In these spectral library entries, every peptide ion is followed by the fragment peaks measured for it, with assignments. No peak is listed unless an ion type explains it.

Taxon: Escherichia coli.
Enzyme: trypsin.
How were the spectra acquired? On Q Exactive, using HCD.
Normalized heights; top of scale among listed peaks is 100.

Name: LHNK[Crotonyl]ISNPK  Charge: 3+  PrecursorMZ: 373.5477
110.072 / 31% = immonium H
129.102 / 59% = y(1)-H2O
130.087 / 23% = y(1)-NH3
147.113 / 41% = y(1)
226.155 / 17% = y(2)-H2O
244.166 / 100% = y(2)
251.150 / 60% = b(2)
365.193 / 28% = b(3)
445.241 / 64% = y(4)
558.327 / 12% = y(5)
561.313 / 25% = b(4)
Confidence: 99%

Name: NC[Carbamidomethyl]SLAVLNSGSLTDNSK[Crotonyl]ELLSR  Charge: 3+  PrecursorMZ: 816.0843
102.055 / 21% = immonium E
158.092 / 18% = y(1)-NH3
175.119 / 83% = y(1)
262.151 / 100% = y(2)
275.081 / 70% = b(2)
344.102 / 34% = b(3)-H2O
375.236 / 61% = y(3)
457.188 / 27% = b(4)-H2O
488.319 / 46% = y(4)
546.235 / 40% = b(5)
617.367 / 48% = y(5)
645.301 / 34% = b(6)
813.489 / 24% = y(6)
900.520 / 33% = y(7)
1014.562 / 44% = y(8)
1077.582 / 34% = y(20)-H2O 2+
1129.586 / 59% = y(9)
1230.634 / 78% = y(10)
1343.712 / 20% = y(11)
Confidence: 90%

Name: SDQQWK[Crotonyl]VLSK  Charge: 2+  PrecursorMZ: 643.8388
101.071 / 89% = immonium Q
129.102 / 93% = y(1)-H2O
130.086 / 40% = y(1)-NH3
147.113 / 67% = y(1)
159.092 / 29% = immonium W
175.071 / 29% = a(2)
203.066 / 42% = b(2)
216.134 / 18% = y(2)-H2O
234.145 / 100% = y(2)
313.113 / 16% = b(3)-H2O
331.123 / 27% = b(3)
347.229 / 58% = y(3)
446.300 / 53% = y(4)
459.183 / 15% = b(4)
482.280 / 25% = internal WK[Crotonyl]V
533.806 / 20% = y(8)-H2O 2+
828.498 / 85% = y(6)
939.538 / 21% = y(7)-NH3
Confidence: 99%